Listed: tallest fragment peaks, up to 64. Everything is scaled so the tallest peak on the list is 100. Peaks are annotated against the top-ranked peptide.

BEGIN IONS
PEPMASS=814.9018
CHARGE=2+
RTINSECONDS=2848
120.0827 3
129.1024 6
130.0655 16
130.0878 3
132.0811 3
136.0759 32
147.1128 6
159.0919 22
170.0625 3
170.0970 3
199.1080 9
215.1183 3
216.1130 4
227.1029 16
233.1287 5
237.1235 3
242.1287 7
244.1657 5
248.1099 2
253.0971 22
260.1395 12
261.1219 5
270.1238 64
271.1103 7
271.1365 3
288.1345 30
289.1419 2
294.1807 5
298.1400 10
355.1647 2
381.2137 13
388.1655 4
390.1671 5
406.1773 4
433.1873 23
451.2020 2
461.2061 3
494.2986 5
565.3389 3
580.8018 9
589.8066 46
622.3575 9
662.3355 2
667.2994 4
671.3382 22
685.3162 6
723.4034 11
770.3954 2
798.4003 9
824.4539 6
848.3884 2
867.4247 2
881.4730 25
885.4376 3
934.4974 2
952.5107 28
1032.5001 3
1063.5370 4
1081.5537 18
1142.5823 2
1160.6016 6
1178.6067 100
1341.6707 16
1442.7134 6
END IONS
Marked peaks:
1178.6067 → y12
270.1238 → b2-H2O
589.8066 → y12^2+
136.0759 → immonium Y
288.1345 → b2
952.5107 → y10
881.4730 → y9
433.1873 → b3-H2O
671.3382 → y13^2+
159.0919 → immonium W
1081.5537 → y11
227.1029 → internal-PE
1341.6707 → y13
381.2137 → y3
260.1395 → a2
723.4034 → y7
298.1400 → internal-PEA
622.3575 → y6
580.8018 → y12-H2O^2+
199.1080 → internal-PE-CO
147.1128 → y1
1160.6016 → y12-H2O
1442.7134 → y14
129.1024 → y1-H2O
824.4539 → y8
494.2986 → y4
261.1219 → internal-YP
390.1671 → internal-YPE
233.1287 → internal-YP-CO
294.1807 → y2
1063.5370 → y11-H2O
120.0827 → immonium F
461.2061 → internal-YPEA
565.3389 → y5
130.0878 → y1-NH3
934.4974 → y10-H2O
451.2020 → b3
355.1647 → internal-PEAG
289.1419 → b2 isotope
662.3355 → y13-H2O^2+
Rank 1: WTYPEAGTTGAISFK
Match confidence: almost certain
Formula: C76H109N17O23 | Theoretical neutral mass: 1627.7882 Da | Error: +0.5 ppm | Bonds covered: 14 of 14 | Protein match: Phosphatidylserine decarboxylase proenzyme (psd, Q7MYS6) | Neutral mass: 1627.789 Da | Stretches of unproven order: none

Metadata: Species: Photorhabdus laumondii. enzyme=trypsin. Instrument = Q Exactive.